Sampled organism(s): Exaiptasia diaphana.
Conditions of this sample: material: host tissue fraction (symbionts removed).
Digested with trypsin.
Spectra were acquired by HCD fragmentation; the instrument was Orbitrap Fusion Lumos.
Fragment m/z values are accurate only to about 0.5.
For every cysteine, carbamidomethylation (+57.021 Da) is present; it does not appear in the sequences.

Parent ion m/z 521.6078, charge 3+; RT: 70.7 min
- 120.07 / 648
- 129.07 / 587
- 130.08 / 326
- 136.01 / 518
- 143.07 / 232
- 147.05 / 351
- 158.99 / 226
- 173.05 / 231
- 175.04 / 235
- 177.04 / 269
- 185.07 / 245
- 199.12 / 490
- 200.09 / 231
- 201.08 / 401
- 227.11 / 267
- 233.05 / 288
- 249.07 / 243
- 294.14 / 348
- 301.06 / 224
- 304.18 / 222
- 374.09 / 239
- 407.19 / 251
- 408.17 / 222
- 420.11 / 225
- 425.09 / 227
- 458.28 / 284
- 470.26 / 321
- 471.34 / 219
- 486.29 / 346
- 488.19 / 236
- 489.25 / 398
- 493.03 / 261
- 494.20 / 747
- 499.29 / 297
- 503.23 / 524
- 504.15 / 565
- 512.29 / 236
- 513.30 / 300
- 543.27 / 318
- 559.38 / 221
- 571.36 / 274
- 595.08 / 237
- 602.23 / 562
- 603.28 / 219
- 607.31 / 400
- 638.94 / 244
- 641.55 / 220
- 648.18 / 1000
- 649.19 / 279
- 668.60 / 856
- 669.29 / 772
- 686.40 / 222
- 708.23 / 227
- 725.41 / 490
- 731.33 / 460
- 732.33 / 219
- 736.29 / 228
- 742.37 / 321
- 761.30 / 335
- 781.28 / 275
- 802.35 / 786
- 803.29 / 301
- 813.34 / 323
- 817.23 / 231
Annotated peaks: y(1) +K = 147.05, y(3) +NL = 374.09, y(4) +D = 489.25, y(5) +L = 602.23, y(6) +E = 731.33, y(7) +A = 802.35, y(8)²⁺ +I = 458.28, y(9)²⁺ +A = 494.20, b(6) = 648.18, b(7) +I = 761.30, y(1)-H2O = 129.07, immonium F = 120.07, y(5) iso1 = 603.28, b(6) iso1 = 649.19, y(6) iso1 = 732.33, y(7) iso1 = 803.29
Matches:
1. KAFDDAIAELDNLK (confident, 99%)
Chemical formula: C69H111N17O24 | Calculated mass: 1561.7988 Da | Matched intensity: 33% | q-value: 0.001 | Protein match: 14-3-3 domain-containing protein (A0A913Y920) | Position in protein: 202-215